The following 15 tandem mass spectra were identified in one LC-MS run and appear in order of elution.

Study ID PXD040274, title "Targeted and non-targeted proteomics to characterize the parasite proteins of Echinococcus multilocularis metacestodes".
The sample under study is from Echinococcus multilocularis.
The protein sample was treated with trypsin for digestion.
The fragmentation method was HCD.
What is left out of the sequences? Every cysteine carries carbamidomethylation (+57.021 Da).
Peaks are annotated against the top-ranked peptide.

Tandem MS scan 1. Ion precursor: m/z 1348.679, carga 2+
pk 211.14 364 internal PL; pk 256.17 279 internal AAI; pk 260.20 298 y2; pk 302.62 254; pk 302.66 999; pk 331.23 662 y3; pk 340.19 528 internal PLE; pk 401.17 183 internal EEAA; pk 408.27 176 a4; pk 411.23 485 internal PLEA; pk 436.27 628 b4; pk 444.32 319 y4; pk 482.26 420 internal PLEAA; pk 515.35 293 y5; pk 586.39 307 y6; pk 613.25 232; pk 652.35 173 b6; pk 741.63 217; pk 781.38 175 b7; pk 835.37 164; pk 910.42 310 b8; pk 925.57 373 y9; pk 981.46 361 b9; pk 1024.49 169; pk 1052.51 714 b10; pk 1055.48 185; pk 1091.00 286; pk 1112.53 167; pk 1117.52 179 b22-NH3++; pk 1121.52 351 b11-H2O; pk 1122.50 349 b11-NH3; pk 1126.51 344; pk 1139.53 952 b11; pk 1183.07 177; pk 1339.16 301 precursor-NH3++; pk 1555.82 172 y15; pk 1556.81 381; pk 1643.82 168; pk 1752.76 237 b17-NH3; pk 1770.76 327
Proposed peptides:
#1 KGLHSEEEAASPSSEETPLEAAIALK selected as M+2 [99%]
Modifications: none
Intensity explained: 70%
Protein match: Mitochondrial import receptor subunit tom70 (EmuJ_001104500, A0A068YET1)
Residues: 37-62
Order taken from the database: K1-H4, S5-E6, P12-T17, P18-E20, L25-K26

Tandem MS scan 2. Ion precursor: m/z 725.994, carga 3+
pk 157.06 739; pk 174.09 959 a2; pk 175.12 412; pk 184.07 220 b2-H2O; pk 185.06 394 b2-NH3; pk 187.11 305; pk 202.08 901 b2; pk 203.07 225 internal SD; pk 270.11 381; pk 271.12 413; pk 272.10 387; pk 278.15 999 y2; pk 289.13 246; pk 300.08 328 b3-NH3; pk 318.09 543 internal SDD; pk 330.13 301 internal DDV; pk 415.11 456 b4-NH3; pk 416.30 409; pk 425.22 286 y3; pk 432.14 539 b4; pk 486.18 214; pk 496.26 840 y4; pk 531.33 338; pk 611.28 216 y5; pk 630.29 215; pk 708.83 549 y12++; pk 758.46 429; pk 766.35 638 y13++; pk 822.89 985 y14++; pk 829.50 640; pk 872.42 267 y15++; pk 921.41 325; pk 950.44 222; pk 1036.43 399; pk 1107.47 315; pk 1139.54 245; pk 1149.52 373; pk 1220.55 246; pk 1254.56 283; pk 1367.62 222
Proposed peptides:
#1 NSDDVIDYNGDRTVDAFMK selected as M+1 [99%]
Modifications: none
Intensity explained: 55%
Protein match: Protein disulfide-isomerase (EmuJ_000094600, A0A087VY02)
Residues: 445-463
Order taken from the database: N1-S2, Y8-V14, M18-K19

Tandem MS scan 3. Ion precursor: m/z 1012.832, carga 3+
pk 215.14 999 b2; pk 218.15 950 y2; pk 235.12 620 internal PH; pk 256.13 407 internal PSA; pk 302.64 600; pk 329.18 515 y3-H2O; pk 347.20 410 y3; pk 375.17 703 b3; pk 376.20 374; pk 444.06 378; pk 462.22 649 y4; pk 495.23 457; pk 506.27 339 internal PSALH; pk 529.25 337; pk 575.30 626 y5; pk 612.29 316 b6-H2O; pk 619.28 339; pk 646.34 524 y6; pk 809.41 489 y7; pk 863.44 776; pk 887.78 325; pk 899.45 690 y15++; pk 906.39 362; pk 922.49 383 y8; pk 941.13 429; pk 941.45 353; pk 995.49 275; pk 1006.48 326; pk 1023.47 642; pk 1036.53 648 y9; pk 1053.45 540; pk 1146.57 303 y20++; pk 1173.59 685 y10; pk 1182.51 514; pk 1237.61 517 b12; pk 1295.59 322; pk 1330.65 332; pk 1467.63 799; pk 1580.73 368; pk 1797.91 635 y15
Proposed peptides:
#1 TICPSALHSNGVPHYNLHNLYALDEAK selected as M+2 [99%]
Modifications: only the fixed ones
Intensity explained: 56%
Protein match: Lysosomal alpha glucosidase (EmuJ_000141000, A0A077RD32)
Residues: 519-545
Order taken from the database: T1-I2, P4-L7, H8-V12, P13-L17, A26-K27

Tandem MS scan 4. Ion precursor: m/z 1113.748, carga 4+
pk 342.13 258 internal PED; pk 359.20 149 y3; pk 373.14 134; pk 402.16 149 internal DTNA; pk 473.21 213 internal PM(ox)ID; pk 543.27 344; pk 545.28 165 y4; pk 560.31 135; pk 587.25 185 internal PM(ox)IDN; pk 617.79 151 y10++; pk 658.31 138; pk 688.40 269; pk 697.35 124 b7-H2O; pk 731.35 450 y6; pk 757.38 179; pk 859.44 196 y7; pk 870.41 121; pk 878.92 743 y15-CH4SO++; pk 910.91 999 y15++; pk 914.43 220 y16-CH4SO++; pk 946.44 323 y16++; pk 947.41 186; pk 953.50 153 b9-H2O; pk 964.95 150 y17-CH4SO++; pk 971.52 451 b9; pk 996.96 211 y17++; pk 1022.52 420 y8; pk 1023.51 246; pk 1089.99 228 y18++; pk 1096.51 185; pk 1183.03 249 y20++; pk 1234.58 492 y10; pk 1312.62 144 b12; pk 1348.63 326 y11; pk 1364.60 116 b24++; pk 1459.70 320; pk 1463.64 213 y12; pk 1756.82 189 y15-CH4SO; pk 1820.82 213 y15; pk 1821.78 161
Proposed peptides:
#1 TIVDTNAKQPEDWNEETDGEWTAPM(ox)IDNPDYKGEWSPR selected as M+1 [90%]
Modifications: oxidation on M25
Intensity explained: 77%
Order taken from the database: T1-Q9, P10-D12, W13-D18, G19-E20, M25-I26, P29-D30, G33-E34, S36-R38

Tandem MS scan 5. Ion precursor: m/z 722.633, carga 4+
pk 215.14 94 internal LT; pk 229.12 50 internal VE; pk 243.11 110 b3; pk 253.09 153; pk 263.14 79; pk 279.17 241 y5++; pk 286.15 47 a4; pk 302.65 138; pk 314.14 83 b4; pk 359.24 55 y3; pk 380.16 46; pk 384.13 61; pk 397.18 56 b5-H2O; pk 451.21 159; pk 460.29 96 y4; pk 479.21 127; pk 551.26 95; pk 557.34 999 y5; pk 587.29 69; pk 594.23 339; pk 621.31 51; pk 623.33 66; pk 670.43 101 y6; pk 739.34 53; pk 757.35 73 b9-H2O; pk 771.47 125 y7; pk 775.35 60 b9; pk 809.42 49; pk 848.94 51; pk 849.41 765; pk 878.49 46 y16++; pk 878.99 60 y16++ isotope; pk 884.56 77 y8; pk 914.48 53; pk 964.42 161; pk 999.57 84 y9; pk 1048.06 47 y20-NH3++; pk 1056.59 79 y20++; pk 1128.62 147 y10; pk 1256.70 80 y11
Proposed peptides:
#1 AGNATSTATPSTASAVEIKEDLTLPTAIR selected as M+1 [90%]
Modifications: none
Intensity explained: 53%
Order taken from the database: A1-N3, T5-T9, P10-A13, S14-I18, A27-R29

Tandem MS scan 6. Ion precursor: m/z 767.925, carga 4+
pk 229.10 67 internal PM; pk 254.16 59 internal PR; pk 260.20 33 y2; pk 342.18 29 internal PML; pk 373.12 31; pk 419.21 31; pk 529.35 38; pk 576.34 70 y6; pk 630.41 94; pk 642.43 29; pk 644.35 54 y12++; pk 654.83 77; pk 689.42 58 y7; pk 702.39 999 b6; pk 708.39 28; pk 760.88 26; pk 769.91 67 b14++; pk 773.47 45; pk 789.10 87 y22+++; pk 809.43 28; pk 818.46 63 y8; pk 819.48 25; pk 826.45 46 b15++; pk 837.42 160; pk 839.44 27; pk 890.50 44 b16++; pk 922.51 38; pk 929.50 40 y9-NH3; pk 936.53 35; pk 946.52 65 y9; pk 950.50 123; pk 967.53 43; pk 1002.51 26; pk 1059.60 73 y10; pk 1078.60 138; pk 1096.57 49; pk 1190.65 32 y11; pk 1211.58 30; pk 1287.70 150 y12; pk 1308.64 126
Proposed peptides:
#1 LAFVRDPRPGSVNEIKPMLQELGGTTIK selected as M+2 [90%]
Modifications: none
Intensity explained: 62%
Protein match: Ankyrin: unc (EmuJ_001107000, A0A068YJ55)
Residues: 1453-1480
Order taken from the database: L1-D6, P7-E14, G23-T26, I27-K28

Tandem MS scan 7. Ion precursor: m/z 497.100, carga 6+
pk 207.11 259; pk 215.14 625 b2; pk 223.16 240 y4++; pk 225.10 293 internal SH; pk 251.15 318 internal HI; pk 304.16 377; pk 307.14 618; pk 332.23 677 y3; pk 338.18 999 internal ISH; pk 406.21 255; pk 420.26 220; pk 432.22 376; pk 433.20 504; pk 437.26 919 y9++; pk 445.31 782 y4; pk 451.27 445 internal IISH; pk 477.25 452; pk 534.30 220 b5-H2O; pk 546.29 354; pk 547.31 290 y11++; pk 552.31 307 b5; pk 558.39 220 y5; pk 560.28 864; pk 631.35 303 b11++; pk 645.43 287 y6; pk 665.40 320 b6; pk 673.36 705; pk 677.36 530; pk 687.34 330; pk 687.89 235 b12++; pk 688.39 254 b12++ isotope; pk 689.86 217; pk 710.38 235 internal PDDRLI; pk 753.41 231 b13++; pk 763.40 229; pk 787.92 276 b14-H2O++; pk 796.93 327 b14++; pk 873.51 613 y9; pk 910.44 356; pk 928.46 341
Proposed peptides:
#1 TIISHIPDDRLIMSFGSGYGGNSLLGKK selected as M+1 [90%]
Modifications: none
Intensity explained: 57%
Order taken from the database: T1-I2, I3-H5, P7-L11, F15-S17, G18-Y19, G20-N22, G26-K28

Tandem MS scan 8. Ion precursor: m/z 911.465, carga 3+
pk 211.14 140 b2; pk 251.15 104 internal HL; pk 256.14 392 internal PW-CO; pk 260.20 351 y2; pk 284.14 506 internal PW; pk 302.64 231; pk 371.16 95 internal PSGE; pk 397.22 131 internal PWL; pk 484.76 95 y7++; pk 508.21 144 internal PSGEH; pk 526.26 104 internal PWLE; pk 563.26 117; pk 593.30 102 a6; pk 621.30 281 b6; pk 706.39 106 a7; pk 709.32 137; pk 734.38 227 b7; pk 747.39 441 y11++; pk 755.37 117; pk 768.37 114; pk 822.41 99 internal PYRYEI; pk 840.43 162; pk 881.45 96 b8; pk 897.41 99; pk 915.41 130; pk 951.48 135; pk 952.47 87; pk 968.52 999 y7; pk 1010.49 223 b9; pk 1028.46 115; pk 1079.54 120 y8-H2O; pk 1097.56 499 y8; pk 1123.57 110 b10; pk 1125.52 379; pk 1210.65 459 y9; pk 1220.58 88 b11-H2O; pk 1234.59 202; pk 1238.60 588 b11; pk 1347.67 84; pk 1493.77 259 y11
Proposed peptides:
#1 IPSGEHLFELDPWLEPYRYEIK selected as M+1 [99%]
Modifications: none
Intensity explained: 76%
Protein match: 1,4-alpha-glucan branching enzyme (EmuJ_000239850, A0A087W1Q2)
Residues: 13-34
Order taken from the database: I1-P2, S3-H6, P12-W13, P16-E20, I21-K22

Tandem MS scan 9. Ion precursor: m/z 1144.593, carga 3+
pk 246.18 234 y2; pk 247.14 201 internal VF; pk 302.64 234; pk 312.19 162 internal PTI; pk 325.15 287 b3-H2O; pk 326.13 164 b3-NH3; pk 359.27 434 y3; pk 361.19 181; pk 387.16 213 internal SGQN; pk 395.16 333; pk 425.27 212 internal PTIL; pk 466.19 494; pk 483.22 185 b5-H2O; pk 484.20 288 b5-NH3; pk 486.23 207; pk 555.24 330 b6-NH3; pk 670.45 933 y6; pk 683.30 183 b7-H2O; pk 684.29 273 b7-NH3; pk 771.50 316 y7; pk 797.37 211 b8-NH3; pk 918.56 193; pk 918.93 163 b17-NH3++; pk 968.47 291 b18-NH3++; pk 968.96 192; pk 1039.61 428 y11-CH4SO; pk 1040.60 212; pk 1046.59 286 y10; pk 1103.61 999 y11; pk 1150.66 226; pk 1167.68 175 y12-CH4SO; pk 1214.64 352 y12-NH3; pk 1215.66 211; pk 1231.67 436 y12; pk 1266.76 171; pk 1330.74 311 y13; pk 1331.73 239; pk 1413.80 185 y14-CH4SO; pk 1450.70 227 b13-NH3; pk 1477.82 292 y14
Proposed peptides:
#1 QVDSAAELFQHLQSGQNVFVQGGAM(ox)TPTILVK selected as M+2 [85%]
Modifications: oxidation on M25
Intensity explained: 75%
Protein match: Acetyl coenzyme A hydrolase transferase (EmuJ_001087900, A0A068YM40)
Residues: 40-71
Order taken from the database: Q1-V18, G23-M25, P27-I29, V31-K32

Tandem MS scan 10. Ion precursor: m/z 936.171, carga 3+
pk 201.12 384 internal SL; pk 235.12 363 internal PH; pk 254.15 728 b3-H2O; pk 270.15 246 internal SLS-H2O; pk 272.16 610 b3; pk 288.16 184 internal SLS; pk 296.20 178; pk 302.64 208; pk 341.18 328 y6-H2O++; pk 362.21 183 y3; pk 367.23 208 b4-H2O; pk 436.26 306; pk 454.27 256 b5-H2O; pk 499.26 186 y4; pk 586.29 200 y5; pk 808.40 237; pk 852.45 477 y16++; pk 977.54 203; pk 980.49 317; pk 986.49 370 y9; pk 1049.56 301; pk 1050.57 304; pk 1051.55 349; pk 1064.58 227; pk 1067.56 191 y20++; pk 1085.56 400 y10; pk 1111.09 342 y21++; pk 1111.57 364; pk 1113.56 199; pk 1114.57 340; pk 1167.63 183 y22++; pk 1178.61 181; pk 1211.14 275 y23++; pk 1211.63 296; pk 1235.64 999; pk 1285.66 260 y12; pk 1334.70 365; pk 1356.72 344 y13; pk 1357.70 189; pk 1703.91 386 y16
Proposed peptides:
#1 IASLSLSSTELPHLASIVGTELSHNTK selected as M+1 [99%]
Modifications: none
Intensity explained: 56%
Protein match: Expressed conserved protein (EmuJ_000701500, A0A068Y8B9)
Residues: 55-81
Order taken from the database: I1-S3, S8-L11, P12-L14, S16-I17, G19-L22, N25-K27

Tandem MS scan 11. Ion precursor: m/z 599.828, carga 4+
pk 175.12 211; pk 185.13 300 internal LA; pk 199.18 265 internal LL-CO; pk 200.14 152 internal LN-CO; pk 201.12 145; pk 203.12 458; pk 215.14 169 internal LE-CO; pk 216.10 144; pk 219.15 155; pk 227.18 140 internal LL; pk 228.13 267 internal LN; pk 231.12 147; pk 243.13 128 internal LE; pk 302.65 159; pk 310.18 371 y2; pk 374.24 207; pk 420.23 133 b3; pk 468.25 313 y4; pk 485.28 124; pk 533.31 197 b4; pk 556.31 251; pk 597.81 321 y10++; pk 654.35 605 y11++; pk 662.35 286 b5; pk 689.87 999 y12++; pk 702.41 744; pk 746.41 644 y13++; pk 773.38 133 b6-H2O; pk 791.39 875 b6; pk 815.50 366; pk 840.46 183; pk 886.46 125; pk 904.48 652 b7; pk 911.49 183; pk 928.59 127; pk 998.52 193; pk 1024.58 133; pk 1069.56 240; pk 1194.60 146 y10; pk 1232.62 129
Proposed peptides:
#1 KQYLEELLALNLDRIDSAYK selected as M+1 [99%]
Modifications: none
Intensity explained: 62%
Protein match: UDP-N-acetylglucosamine diphosphorylase (EmuJ_000774100, A0A068Y6L6)
Residues: 33-52
Order taken from the database: K1-Y3, N11-D16, S17-A18, Y19-K20

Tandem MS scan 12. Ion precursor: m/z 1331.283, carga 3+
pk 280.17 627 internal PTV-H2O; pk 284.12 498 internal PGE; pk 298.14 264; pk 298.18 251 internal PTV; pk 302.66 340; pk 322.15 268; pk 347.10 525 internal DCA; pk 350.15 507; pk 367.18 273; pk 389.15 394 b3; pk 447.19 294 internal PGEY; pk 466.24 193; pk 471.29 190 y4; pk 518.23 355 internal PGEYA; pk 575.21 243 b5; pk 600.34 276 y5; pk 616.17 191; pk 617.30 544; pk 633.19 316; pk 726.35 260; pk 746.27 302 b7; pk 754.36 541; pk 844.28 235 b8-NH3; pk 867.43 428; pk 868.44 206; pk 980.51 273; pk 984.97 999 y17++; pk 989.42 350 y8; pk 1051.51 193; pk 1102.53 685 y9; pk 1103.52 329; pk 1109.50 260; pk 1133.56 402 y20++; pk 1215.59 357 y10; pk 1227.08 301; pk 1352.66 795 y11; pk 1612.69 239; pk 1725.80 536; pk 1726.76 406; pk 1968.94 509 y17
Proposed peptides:
#1 IDCADNGDGSATVVYWPTVPGEYAVHILCNDENIPK selected as M+2 [85%]
#2 IDCADN(deam)GDGSATVVYWPTVPGEYAVHILCNDENIPK selected as M+1 [5%]
Either deamidation, or the instrument picked a heavier isotope.
Modifications: only the fixed ones
Intensity explained: 55%
Protein match: Filamin (EmuJ_000716400, A0A068YBP2)
Residues: 736-771
Order taken from the database: I1-C3, A4-D5, N6-G7, D8-W16, P17-V19, P20-V25, C29-D31, N33-K36

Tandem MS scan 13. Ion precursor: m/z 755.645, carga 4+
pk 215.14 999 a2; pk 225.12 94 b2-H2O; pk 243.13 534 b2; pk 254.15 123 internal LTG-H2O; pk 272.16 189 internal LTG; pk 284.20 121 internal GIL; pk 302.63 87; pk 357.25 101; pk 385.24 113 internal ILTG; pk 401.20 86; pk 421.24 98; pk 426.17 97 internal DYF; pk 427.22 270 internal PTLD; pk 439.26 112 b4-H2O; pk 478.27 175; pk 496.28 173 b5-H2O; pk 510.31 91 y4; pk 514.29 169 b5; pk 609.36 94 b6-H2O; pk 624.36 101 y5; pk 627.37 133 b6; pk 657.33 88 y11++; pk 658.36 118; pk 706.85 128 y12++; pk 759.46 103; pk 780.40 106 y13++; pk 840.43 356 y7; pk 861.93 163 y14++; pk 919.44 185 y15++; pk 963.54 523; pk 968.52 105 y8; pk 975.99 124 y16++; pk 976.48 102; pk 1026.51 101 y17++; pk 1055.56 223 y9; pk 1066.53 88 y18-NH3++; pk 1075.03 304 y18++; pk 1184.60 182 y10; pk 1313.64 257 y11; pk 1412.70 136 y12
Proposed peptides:
#1 EILTGILEPTLDYFVEESKSENHVVR selected as M+2 [99%]
Modifications: none
Intensity explained: 81%
Protein match: Armadillo type fold (EmuJ_000222600, A0A087W110)
Residues: 333-358
Order taken from the database: E1-I2, L3-G5, L7-E8, S20-E21, H23-R26

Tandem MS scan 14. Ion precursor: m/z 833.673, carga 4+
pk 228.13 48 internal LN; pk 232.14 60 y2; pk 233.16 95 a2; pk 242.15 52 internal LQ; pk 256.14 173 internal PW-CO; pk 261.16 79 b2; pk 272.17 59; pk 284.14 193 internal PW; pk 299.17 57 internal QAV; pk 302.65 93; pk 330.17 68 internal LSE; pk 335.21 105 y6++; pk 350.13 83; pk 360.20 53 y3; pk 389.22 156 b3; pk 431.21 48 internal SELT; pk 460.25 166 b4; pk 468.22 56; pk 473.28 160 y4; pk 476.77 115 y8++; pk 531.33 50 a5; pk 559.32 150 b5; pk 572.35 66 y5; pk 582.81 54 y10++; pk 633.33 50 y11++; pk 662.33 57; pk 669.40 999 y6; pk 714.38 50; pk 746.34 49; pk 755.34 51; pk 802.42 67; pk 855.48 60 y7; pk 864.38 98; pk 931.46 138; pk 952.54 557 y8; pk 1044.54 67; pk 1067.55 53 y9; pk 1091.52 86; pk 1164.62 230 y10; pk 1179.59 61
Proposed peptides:
#1 FLQAVGCCSASLNTLLSELTPDPWPVLQGR selected as M+2 [90%]
Modifications: only the fixed ones
Intensity explained: 79%
Protein match: Protein transport protein SEC23 (EmuJ_000529300, A0A068Y4C2)
Residues: 231-260
Order taken from the database: F1-L2, G6-L19, G29-R30

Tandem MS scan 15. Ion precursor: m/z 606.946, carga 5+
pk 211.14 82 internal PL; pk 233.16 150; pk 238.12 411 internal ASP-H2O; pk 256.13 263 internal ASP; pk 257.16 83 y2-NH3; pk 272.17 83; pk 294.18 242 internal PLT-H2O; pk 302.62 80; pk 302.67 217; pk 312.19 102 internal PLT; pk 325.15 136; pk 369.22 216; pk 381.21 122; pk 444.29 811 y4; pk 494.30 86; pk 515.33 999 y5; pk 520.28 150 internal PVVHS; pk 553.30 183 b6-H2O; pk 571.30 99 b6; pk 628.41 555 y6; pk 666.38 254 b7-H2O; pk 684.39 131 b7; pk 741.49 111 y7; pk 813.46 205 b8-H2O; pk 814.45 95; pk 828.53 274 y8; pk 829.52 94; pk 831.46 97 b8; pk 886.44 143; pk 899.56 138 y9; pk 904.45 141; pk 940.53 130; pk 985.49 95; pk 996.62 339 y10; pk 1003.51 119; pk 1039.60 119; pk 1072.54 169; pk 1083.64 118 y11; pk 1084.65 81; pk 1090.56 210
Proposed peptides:
#1 TASPLTIFLPVVHSPEASVSPASLLAGLVR selected as M+1 [90%]
Modifications: none
Intensity explained: 69%
Protein match: Microtubule associated protein 1S (EmuJ_000346700, A0A068XZZ3)
Residues: 434-463
Order taken from the database: T1-T6, L9-V19, G27-R30